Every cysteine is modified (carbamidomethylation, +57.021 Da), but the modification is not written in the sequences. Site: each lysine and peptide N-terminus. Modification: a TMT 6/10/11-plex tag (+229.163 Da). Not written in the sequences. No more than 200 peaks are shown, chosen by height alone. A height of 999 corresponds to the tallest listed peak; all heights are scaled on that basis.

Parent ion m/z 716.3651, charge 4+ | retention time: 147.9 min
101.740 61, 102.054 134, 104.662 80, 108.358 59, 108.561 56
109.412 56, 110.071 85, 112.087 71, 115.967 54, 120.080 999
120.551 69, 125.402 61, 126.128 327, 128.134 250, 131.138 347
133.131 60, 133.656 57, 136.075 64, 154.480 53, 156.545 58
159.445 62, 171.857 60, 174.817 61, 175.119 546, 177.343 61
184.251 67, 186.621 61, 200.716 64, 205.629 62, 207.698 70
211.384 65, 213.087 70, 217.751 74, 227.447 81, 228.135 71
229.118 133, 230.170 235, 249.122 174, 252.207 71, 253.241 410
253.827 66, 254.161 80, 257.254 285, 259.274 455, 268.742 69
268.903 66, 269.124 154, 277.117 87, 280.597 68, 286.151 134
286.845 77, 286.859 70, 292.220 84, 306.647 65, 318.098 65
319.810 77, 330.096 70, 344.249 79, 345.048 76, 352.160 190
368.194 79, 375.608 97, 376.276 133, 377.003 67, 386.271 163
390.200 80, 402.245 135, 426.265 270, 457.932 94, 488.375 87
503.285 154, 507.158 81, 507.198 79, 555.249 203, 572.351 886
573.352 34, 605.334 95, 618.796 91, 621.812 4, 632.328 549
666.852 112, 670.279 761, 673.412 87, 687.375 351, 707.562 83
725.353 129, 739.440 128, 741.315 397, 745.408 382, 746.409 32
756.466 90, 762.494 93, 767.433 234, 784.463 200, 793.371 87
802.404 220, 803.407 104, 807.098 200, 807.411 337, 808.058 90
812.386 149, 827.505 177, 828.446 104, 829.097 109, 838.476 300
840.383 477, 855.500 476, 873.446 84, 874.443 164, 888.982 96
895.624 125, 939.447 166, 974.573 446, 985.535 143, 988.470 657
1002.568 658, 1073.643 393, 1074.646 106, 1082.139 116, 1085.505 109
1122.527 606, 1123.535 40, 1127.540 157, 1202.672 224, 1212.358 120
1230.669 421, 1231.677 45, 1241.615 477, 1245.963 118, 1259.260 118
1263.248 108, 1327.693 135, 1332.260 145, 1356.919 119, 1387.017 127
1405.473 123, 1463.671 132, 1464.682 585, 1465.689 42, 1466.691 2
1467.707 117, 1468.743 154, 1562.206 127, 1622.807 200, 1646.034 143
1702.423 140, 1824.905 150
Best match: RGPPFAFVEFEDPRDADDAVVQR
Estimated confidence: 0.99
Calculated mass: 2861.4299 Da
Intensity explained: 43%
Residues the ladder does not order: G2-F5, V8-E9, F10-D12, P13-R14, A19-V20, V21-Q22
Labelled peaks: 175.12 y1+; 402.25 y3+; 572.35 y5+; 687.38 y6+; 802.40 y7+; 873.45 y8+; 988.47 y9+; 1241.62 y11+; 386.27 b1+; 784.46 b5+; 855.50 b6+; 1002.57 b7+; 1230.67 b9+; 286.15 y2-NH3+; 1127.54 y10-NH3+; 426.27 b2-NH3+; 767.43 b5-NH3+; 838.48 b6-NH3+; 985.54 b7-NH3+; 756.47 a5+; 827.51 a6+; 974.57 a7+; 555.25 int(PRDAD); 670.28 int(PRDADD); 102.05 imm(E); 112.09 imm(R-NH3); 120.08 imm(F); 230.17 cleaved tag; 126.13 reporter ion; 128.13 reporter ion; 131.14 reporter ion; 573.35 y5+ isotope; 803.41 y7+ isotope; 1231.68 b9+ isotope

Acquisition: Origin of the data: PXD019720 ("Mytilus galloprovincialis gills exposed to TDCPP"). Sample species: Mytilus galloprovincialis. Protease for the digest: trypsin. The instrument in this experiment was LTQ Orbitrap Elite.